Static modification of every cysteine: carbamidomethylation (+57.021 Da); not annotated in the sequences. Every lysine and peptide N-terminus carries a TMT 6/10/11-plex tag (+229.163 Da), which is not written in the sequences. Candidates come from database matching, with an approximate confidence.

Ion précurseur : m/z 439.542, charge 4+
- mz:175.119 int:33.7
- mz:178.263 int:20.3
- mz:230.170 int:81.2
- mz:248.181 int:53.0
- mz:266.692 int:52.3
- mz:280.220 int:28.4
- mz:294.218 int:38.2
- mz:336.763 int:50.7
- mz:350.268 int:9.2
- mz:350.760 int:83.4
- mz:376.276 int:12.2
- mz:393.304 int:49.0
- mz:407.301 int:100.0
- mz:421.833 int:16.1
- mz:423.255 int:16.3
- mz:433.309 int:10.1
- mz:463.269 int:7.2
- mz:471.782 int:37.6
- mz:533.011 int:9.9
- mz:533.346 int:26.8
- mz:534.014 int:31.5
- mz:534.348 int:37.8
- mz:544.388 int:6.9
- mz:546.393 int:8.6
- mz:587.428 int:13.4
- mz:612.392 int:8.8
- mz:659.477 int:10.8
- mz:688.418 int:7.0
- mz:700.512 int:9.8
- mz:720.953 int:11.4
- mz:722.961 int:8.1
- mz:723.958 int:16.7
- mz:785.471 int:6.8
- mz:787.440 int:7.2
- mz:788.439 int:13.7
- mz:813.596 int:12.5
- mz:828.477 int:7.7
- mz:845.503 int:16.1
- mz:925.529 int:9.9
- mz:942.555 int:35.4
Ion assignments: 175.12 is y1 +R, 266.69 is y2^2+ +K, 845.50 is y5 +PSE, 423.26 is y5^2+, 942.56 is y6 +P, 471.78 is y6^2+, 587.43 is b1 +K, 294.22 is b1^2+, 700.51 is b2 +L, 350.76 is b2^2+, 813.60 is b3 +L, 407.30 is b3^2+, 612.39 is b7^2+, 828.48 is y5-NH3, 925.53 is y6-NH3, 463.27 is y6-NH3^2+, 230.17 is intact tag
Ranked matches:
* KLLPPSEKR [99%]
Modified residues: only the fixed ones; Theoretical neutral mass: 1754.1387 Da; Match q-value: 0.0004; Measured neutral mass: 1754.139 Da

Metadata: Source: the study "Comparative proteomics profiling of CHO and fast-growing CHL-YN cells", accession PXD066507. The sample is from Cricetulus griseus. Proteins were digested with trypsin. MS2 spectra: HCD, acquired on Orbitrap Fusion Lumos.